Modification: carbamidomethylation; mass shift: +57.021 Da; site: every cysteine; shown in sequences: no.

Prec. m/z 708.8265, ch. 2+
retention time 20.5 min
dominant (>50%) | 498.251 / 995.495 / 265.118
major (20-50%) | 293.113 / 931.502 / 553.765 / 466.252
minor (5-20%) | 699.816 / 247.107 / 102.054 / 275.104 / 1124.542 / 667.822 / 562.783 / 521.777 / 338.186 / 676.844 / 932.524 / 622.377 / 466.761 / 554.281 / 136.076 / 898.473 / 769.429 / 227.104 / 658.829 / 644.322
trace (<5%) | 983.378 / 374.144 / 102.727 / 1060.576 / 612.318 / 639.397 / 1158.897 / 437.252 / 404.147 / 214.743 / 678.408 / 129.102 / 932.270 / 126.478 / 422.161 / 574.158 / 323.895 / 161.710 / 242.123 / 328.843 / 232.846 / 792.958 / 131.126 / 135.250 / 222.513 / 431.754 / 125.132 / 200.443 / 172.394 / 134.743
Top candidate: EYEPEM(+15.99)GKVYR (0.98)
Molecular formula: C62H93N15O21S; Theoretical neutral mass: 1415.6391 Da; Explained intensity: 70%; Precursor neutral mass: 1415.638 Da; Order taken from the database: E1-Y2, P4-M6, G7-K8, Y10-R11
Ions assigned: a1 102.054, imm. Y 136.076, EP internal 227.104, a2 265.118, b2-H2O 275.104, b2 293.113, y2 338.186, b3-H2O 404.147, b3 422.161, y3 437.252, y8-CH4SO 2+ 466.252, y8 2+ 498.251, y9-H2O 2+ 553.765, y9 2+ 562.783, y5 622.377, precursor-H2O 2+ 699.816, y8-CH4SO 931.502, y8 995.495, y9 1124.542

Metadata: Sample organism: Homo sapiens. The proteins had been digested by trypsin. Dissociation method: HCD.